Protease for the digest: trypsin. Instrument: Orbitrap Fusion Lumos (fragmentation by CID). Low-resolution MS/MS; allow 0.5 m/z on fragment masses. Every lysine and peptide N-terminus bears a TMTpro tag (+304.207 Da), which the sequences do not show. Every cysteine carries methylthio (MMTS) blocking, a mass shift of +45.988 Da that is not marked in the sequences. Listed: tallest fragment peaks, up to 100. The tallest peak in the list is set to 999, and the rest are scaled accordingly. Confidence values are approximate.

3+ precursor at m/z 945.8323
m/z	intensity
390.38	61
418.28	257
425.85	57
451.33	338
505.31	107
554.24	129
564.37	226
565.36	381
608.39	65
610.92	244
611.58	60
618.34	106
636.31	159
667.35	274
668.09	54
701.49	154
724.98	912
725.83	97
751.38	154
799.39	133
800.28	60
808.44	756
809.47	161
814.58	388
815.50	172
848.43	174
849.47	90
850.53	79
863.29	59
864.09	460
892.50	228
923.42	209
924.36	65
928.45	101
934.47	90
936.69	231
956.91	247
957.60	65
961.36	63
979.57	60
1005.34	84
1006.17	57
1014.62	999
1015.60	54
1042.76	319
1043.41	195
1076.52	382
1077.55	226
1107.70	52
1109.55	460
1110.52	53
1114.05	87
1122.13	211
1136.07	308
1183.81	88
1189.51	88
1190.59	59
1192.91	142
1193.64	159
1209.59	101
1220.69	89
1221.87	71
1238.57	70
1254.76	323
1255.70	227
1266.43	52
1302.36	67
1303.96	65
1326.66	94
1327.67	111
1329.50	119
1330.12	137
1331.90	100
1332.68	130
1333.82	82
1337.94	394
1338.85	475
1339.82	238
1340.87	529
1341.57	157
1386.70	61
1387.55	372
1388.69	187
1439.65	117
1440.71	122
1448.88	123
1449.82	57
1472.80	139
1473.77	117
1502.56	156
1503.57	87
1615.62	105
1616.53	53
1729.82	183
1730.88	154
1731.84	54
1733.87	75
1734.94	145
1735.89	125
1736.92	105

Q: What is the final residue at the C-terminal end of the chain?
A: Lysine [K].

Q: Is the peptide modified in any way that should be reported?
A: Negative.

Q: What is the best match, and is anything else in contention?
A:
1. LKEQLLDCEGEDGWNK (prob. 99%)

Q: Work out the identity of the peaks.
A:
390.38  a1
418.28  b1
425.85  b2++
451.33  y1
565.36  y2
610.92  b5++ or y8-H2O++
667.35  b6++
724.98  b7++
751.38  y3
799.39  b8++ or y11-H2O++
808.44  y4
809.47  y4 13C
864.09  b9++
892.50  b10++
923.42  y5
924.36  y5 13C
956.91  b11++
979.57  b3
1014.62  b12++
1042.76  b13++
1107.70  b4
1109.55  y7
1110.52  y7 13C
1136.07  b14++
1209.59  y15++
1220.69  b5
1221.87  b5 13C
1238.57  y8
1387.55  y9
1388.69  y9 13C
1448.88  b7
1449.82  b7 13C
1502.56  y10
1503.57  y10 13C
1615.62  y11
1616.53  y11 13C

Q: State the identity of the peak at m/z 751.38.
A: At m/z 751.38 the ion is y3, which denotes the last 3 residues (WNK), charge 1+.

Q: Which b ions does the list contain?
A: b1, b2, b3, b4, b5, b6, b7, b9, b10, b11, b12, b13 and b14.